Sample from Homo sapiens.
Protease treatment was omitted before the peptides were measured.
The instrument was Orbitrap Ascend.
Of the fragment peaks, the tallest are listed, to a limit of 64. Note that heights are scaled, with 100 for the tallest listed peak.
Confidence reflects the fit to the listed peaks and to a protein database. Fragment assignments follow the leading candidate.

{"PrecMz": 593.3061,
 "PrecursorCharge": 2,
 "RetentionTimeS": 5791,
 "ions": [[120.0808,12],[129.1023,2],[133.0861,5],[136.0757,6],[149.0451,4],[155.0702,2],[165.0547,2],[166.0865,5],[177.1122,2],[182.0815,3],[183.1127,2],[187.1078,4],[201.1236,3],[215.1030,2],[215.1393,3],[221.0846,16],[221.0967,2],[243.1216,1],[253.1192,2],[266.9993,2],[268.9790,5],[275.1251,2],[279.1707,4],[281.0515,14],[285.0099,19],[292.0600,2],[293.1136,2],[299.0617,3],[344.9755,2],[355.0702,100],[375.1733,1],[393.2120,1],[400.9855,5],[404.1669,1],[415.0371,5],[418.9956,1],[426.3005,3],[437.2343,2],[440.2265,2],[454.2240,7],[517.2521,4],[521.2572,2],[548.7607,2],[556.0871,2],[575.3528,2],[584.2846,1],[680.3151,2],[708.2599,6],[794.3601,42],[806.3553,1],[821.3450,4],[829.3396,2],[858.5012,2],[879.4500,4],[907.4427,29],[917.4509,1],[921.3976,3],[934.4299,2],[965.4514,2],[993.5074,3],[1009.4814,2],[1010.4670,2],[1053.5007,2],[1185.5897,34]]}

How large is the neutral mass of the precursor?
Multiplying (m/z − 1.00728) by 2 gives a neutral mass of 1184.598 Da.

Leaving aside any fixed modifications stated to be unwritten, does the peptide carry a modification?
Negative.

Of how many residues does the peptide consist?
A total of 9 residues.

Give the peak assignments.
166.0865 -> y(1), 279.1707 -> y(2), 275.1251 -> b(2), 404.1669 -> b(3), 517.2521 -> b(4), 680.3151 -> b(5), 794.3601 -> b(6), 907.4427 -> b(7), 454.2240 -> b(7)(2+), 879.4500 -> a(7), 120.0808 -> imm(F), 136.0757 -> imm(Y)

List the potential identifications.
1) HHEIYNLIF	almost certain, 99%

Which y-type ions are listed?
y1 and y2.

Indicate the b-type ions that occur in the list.
b2, b3, b4, b5, b6 and b7.